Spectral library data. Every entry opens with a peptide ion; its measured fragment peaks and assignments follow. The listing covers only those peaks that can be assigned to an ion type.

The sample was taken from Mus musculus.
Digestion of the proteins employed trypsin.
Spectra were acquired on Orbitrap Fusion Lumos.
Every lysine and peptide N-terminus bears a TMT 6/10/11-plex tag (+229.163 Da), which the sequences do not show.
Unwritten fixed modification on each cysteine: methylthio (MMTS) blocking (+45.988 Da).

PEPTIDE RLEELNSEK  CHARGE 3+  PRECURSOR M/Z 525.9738
102.055 19 immonium E
193.639 12 b1^2
230.170 78 cleaved tag
314.702 23 b3^2
376.275 88 y1
379.224 58 b4^2
435.766 18 b5^2
482.329 10 b2-NH3
484.272 9 b6-NH3^2
492.787 43 b6^2
505.318 39 y2
519.971 24 prec-H2O^3
520.299 100 prec-NH3^3
536.301 13 b7^2
592.351 57 y3
611.371 25 b3-NH3
689.368 24 y4-NH3
706.392 55 y4
740.412 42 b4-NH3
757.438 24 b4
819.477 16 y5
853.498 17 b5-NH3
984.566 13 b6
Assignment confidence: 0.99

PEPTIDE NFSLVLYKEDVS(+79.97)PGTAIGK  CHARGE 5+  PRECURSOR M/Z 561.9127
120.080 8 immonium F
136.075 9 immonium Y
230.113 5 int. GTA
230.170 39 cleaved tag
344.213 9 b1
376.275 27 y1
433.297 100 y2
491.281 11 b2
521.327 5 int. YK
546.381 32 y3
550.318 5 a3
560.303 13 b3-H2O
578.313 40 b3
617.418 15 y4
663.402 10 a4
673.385 6 b4-H2O
691.397 54 b4
712.439 8 b8^2
718.464 5 y5
757.477 5 y6-H2O
765.397 5 int. YKED
775.489 7 y6
790.466 30 b5
834.474 13 b10^2
918.519 9 b12-H3PO4^2
Assignment confidence: 0.99

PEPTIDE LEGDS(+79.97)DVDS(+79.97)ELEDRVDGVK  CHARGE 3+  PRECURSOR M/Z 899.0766
102.055 7 immonium E
230.170 100 cleaved tag
315.259 18 a1
343.254 34 b1
376.275 45 y1
444.301 10 a2
451.784 47 y6^2
472.296 23 b2
509.297 22 y7^2
529.317 8 b3
532.364 72 y3
573.818 6 y8^2
630.360 21 y9^2
644.344 32 b4
647.391 23 y4
694.881 10 y10^2
713.366 11 b5-H3PO4
729.392 31 y11-H3PO4^2
746.458 15 y5
786.906 8 y12-H3PO4^2
828.393 29 b6-H3PO4
836.439 31 y13-H3PO4^2
866.415 38 prec-H3PO4^3
926.367 7 b6
1042.486 18 b8-H3PO4
Assignment confidence: 0.99

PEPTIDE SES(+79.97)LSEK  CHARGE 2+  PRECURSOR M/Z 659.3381
230.170 9 cleaved tag
317.202 2 b1
376.275 4 y1
418.249 1 a2
446.244 3 b2
505.317 2 y2
515.265 4 b3-H3PO4
592.347 3 y3
610.349 100 prec-H3PO4^2
628.349 2 b4-H3PO4
650.331 7 prec-H2O^2
705.433 4 y4
774.455 3 y5-H3PO4
844.423 2 b6-H3PO4
903.496 2 y6-H3PO4
Assignment confidence: 0.99